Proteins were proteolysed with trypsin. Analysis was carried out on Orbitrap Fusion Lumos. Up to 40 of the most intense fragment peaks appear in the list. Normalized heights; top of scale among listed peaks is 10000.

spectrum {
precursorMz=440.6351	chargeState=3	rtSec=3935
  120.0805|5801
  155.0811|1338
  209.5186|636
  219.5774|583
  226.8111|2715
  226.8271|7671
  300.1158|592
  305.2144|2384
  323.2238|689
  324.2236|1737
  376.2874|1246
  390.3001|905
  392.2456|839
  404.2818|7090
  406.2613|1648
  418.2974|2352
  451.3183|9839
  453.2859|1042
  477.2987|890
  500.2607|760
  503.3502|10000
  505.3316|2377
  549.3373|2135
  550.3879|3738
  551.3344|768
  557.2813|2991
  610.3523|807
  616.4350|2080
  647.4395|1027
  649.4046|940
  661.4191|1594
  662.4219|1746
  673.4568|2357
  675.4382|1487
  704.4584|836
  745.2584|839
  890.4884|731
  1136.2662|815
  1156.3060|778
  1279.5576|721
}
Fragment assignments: 503.3502 -> b2; 451.3183 -> y1; 404.2818 -> b1; 550.3879 -> y2; 305.2144 -> intact tag; 673.4568 -> b4; 616.4350 -> b3; 324.2236 -> y3 2+; 155.0811 -> internal-GP; 376.2874 -> a1; 647.4395 -> y3; 704.4584 -> y4
First choice: [TMTpro]-VVIGPVK[TMTpro] (99%)
Modified residues: a TMTpro tag on the N-terminus and a TMTpro tag on K7; Elemental formula: C50[13C]14H112N10[15N]4O14; Calculated monoisotopic mass: 1318.8834 Da; Precursor mass error: +0.1 ppm; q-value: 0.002; Precursor neutral mass: 1318.883 Da; Residues whose order the peaks leave open: none